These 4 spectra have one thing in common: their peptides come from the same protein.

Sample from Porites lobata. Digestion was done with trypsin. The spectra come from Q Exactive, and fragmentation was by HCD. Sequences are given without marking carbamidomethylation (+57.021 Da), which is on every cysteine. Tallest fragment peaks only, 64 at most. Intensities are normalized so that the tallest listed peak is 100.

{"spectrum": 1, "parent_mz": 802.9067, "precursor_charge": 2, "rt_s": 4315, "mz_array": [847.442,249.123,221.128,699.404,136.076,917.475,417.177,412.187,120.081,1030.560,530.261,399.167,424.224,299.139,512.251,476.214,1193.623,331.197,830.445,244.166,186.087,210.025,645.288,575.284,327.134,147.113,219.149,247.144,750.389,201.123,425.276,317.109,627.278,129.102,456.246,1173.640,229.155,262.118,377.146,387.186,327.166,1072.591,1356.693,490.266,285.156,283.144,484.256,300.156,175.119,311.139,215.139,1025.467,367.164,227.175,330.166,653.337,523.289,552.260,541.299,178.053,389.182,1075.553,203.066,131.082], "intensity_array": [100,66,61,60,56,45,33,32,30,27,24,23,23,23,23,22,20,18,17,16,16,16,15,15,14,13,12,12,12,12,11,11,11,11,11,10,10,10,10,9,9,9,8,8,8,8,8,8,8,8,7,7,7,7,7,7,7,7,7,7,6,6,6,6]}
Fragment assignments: y1 147.113, y2 244.166, y3 331.197, y7 699.404, y8 830.445, y9 917.475, y10 1030.560, y11 1193.623, y12 1356.693, b2 249.123, b3 412.187, y1-H2O 129.102, a2 221.128, internal LS 201.123, internal TL 215.139, internal FY-CO 283.144, internal YY-CO 299.139, internal FY 311.139, internal YY 327.134, internal PGTLS 456.246, F immonium 120.081, Y immonium 136.076
Putative peptide: TFYYLSMPGTLSPK - 99%

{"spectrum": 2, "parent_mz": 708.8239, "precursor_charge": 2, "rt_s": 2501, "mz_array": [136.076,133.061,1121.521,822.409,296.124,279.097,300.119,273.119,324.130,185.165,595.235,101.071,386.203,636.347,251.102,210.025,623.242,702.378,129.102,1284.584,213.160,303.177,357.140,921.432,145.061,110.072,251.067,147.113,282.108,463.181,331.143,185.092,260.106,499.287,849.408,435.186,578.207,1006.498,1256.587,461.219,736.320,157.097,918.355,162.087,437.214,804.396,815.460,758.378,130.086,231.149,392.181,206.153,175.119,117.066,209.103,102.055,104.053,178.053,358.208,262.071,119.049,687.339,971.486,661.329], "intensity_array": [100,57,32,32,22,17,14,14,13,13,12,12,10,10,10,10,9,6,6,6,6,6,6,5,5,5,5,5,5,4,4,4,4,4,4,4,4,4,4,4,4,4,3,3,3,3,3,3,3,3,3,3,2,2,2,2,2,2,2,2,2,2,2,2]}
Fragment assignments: y1 133.061, y2 296.124, y5 595.235, y8 918.355, b2 145.061, b3 273.119, b4 386.203, b5 499.287, b6 636.347, b8 822.409, b10 1006.498, b11 1121.521, b12 1284.584, y2-NH3 279.097, y5-NH3 578.207, b8-H2O 804.396, a2 117.066, a4 358.208, a12 1256.587, internal PS-CO 157.097, internal PS 185.092, internal HA 209.103, internal DPS-H2O 282.108, internal DPS 300.119, internal HAD 324.130, internal IHAD 437.214, internal PSDY 463.181, Q immonium 101.071, H immonium 110.072, Y immonium 136.076
Putative peptide: SGQLIHADPSDYN - 99%

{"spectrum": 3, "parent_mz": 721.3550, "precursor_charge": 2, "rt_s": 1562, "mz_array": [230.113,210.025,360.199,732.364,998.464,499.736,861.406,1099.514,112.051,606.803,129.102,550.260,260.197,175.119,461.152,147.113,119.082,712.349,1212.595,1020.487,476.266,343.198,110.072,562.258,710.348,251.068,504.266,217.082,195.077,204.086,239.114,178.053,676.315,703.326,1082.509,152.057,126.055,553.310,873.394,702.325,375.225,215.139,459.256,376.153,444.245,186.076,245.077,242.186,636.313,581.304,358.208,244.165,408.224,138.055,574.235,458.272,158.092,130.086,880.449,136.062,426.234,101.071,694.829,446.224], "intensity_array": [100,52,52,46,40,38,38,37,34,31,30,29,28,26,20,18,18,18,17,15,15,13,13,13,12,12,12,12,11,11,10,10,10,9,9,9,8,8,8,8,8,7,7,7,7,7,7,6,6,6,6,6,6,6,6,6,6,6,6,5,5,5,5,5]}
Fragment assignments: y1 175.119, y3 360.199, y5 562.258, y7 732.364, y8 861.406, y9 998.464, y9++ 499.736, y10 1099.514, y10++ 550.260, y11 1212.595, y11++ 606.803, b2 230.113, b3 343.198, b4 444.245, b5 581.304, b6 710.348, b8 880.449, b10 1082.509, y1-NH3 158.092, b4-H2O 426.234, a5 553.310, prec-H2O++ 712.349, internal IT 215.139, internal TH 239.114, Q immonium 101.071, H immonium 110.072
Putative peptide: TQITHEGISDGQR - 99%

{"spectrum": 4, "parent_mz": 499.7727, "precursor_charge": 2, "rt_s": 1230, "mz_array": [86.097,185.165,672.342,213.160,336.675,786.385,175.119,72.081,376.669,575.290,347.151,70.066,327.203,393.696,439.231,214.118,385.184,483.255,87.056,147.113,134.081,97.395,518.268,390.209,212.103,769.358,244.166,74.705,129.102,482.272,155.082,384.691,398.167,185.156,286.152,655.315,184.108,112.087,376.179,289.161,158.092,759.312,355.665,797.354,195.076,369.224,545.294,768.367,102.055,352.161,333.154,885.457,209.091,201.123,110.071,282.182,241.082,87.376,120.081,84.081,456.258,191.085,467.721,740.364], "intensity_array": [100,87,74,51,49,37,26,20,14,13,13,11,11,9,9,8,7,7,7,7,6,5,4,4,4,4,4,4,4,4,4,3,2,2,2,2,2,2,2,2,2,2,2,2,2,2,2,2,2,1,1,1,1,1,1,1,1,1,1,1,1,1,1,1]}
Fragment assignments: y1 175.119, y2 289.161, y3 390.209, y4 518.268, y5 575.290, y6 672.342, y6++ 336.675, y7 786.385, y7++ 393.696, y8 885.457, b2 213.160, b3 327.203, y1-NH3 158.092, y6-NH3 655.315, y7-NH3 769.358, y7-H2O++ 384.691, y7-NH3++ 385.184, a2 185.165, internal PG 155.082, internal NP-CO 184.108, internal NP 212.103, internal VN 214.118, P immonium 70.066, V immonium 72.081, L/I immonium 86.097, N immonium 87.056, R-NH3 immonium 112.087
Putative peptide: IVNPGQTNR - 99%

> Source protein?
Alpha-glucosidase (PLOB_00004535, A0ABN8N9R5).

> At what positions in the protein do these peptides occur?
SGQLIHADPSDYN (122-134), IVNPGQTNR (736-744), TQITHEGISDGQR (853-865), TFYYLSMPGTLSPK (880-893).

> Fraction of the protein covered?
The covered part amounts to 49 of 953 residues (5%).